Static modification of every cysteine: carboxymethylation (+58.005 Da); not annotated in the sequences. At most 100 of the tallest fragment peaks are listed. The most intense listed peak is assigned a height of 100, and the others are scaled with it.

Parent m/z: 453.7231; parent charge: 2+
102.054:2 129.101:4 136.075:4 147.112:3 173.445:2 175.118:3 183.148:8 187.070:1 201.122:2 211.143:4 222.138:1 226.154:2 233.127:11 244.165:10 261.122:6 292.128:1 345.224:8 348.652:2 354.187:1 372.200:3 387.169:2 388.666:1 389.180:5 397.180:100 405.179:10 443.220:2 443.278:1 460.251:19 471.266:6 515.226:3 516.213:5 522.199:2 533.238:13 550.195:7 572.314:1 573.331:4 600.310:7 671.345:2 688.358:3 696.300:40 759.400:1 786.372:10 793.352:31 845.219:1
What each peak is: 129.101 y1-H2O | 136.075 Imm-Y | 147.112 y1 | 183.148 a2 | 211.143 b2 | 226.154 y2-H2O | 233.127 PY-CO internal | 244.165 y2 | 261.122 PY internal | 292.128 YQ internal | 348.652 y5++ | 387.169 y3-H2O | 388.666 y6-NH3++ | 389.180 PYQ internal | 397.180 y6++ | 405.179 y3 | 515.226 y4-H2O | 516.213 y4-NH3 | 533.238 y4 | 550.195 PYQC internal | 696.300 y5 | 793.352 y6
Peptide: LPYQCPK
Confidence in the match: near certain, 99%
Formula: C41H63N9O12S; Theoretical neutral mass: 905.4317 Da; Backbone bonds with an ion: 6 of 6; Protein match: Complement factor I (CFI, P05156); Location: 63-69; Species: Homo sapiens; Observed mass: 905.432 Da

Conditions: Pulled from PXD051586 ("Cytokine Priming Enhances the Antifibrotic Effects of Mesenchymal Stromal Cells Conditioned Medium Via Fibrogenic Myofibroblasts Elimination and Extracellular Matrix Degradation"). The sample analysed here came from Homo sapiens. Recorded for this sample: strain: adipose-derived mesenchymal stromal cells; material: conditioned medium; treatment: none (resting); extract: proteins retained on 3 kDa filter. The digesting enzyme was trypsin. Mass spectrometer used: Orbitrap Fusion.